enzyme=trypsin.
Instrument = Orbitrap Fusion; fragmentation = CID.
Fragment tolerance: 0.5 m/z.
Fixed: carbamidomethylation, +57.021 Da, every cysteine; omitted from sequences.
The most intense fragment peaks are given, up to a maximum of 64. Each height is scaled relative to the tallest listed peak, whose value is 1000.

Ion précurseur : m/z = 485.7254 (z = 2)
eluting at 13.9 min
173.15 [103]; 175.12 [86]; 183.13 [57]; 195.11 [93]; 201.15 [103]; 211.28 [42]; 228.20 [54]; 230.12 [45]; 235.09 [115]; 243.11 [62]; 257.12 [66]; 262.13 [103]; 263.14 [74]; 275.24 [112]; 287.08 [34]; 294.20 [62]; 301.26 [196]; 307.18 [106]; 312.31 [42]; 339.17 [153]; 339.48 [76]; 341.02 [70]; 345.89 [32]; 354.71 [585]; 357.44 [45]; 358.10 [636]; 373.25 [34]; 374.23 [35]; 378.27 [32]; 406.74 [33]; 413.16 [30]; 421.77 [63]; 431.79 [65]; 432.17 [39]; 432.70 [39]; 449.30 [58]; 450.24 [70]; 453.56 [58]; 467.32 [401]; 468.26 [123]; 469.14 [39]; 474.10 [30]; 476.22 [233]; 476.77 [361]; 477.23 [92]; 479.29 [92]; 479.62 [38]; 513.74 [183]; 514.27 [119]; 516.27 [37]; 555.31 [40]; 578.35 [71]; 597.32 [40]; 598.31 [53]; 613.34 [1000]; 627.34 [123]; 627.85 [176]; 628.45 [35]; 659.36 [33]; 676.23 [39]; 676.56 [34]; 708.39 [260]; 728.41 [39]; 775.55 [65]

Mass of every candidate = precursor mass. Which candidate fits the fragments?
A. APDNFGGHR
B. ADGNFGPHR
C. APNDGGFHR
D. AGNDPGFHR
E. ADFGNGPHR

D
Counting the matched b and y ions gives 5 for A, 7 for B, 6 for C, 11 for D and 4 for E.

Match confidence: high
Annotated peaks:
* 175.12 = y1
* 243.11 = b3
* 294.20 = y2-H2O
* 307.18 = y5^2
* 312.31 = y2
* 341.02 = b4-NH3
* 358.10 = b4
* 476.77 = parent-H2O^2
* 516.27 = y4
* 613.34 = y5
* 659.36 = b7
* 728.41 = y6